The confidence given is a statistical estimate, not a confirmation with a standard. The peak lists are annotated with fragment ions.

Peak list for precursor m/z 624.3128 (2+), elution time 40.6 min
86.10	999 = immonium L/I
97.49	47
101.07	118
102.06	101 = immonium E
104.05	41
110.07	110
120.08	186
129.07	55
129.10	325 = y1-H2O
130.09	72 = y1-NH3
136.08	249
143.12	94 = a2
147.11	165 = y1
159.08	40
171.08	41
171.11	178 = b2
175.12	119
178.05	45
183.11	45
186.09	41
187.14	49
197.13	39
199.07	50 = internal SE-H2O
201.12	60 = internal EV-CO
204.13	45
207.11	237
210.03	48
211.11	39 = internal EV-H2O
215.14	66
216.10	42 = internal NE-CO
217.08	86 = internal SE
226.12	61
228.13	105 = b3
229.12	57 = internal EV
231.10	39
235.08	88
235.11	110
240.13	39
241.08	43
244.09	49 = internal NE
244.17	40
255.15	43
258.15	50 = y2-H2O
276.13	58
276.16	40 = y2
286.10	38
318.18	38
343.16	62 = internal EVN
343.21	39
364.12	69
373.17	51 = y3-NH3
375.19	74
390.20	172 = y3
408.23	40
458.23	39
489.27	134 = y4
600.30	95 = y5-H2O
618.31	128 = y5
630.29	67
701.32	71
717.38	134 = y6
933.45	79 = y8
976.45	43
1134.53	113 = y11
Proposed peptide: IGGSSEVEVNEK, confident, 99%
Elemental formula: C51H86N14O22 | Calculated mass: 1246.6041 Da | Error: +5.6 ppm | Intensity explained: 57% | Bond coverage: 10 of 11 | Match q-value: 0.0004

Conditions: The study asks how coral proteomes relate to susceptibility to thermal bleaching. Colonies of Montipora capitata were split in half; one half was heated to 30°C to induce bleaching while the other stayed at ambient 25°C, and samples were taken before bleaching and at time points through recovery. Experimental condition: organism: Montipora capitata; material: coral tissue and skeletal matrix. Proteins were subjected to digestion with trypsin. The fragmentation method was HCD, and the measurements were made on Q Exactive.